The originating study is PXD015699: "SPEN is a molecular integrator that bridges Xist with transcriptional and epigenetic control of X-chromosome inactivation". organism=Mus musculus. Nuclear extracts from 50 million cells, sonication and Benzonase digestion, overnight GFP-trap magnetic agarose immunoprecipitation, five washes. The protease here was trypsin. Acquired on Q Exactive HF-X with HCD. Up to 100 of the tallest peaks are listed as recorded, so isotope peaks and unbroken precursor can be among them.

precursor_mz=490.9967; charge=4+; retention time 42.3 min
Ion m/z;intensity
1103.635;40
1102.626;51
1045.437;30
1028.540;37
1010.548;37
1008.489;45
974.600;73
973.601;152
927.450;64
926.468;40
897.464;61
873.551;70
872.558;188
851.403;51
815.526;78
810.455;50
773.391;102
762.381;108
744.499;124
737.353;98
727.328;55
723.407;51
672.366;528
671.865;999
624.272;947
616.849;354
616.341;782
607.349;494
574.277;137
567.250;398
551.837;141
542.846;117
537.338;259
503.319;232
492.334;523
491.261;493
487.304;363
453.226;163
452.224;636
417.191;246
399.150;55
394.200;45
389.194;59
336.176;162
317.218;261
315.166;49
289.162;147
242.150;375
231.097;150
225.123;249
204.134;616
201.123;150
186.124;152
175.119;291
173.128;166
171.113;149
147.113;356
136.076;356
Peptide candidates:
  RMEIDKHSLNIGDYNR 0.99
Chemical formula: C82H133N27O27S | Calculated mass: 1959.9585 Da | Intensity explained: 27% | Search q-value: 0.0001 | Protein: Trinucleotide repeat-containing gene 6A protein (Tnrc6a, Q3UHK8) | Residues: 1223-1238 | Organism: Mus musculus | Neutral mass: 1959.958 Da
Assignments:
Imm-Y 136.076
y1 175.119
y2 289.162
int(SLN) 315.166
a3 389.194
b3 417.191
y3 452.224
y3 isotope 453.226
y4 567.250
y5 624.272
y6 737.353
b6 773.391
y7 851.403